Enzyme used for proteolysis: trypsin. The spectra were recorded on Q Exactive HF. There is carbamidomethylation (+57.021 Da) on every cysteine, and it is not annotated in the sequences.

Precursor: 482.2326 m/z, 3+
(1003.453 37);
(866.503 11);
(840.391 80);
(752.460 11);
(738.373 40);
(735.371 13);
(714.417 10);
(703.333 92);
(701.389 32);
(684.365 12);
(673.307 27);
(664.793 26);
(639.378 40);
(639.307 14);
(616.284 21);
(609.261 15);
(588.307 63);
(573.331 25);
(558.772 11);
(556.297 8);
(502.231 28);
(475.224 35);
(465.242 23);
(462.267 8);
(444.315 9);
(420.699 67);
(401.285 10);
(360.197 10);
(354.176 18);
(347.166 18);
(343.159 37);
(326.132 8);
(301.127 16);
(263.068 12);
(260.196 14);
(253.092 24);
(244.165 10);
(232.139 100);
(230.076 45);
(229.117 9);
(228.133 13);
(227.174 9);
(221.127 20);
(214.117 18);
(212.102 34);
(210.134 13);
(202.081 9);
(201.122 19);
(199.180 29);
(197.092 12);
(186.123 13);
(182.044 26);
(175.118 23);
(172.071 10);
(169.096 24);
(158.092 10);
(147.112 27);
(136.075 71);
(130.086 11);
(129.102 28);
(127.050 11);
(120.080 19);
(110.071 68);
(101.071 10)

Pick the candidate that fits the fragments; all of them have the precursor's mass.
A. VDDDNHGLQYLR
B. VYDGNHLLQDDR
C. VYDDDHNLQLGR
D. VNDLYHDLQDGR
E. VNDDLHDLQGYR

D (VNDLYHDLQDGR). Number of matched b and y ions: 2 for A, 2 for B, 3 for C, 14 for D and 5 for E.

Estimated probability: 99%
Peaks accounted for:
101.07 imm. Q
110.07 imm. H
136.08 imm. Y
158.09 y1-NH3
175.12 y1
186.12 a2
197.09 b2-NH3
201.12 internal DL-CO
202.08 internal ND-CO
214.12 b2
229.12 internal DL
230.08 internal ND
232.14 y2
253.09 internal HD
301.13 internal YH
343.16 internal NDL
347.17 y3
420.70 y7++
475.22 y4
502.23 y8++
558.77 y9++
588.31 y5
616.28 y10++
664.79 y11-NH3++
673.31 y11++
703.33 y6
840.39 y7
1003.45 y8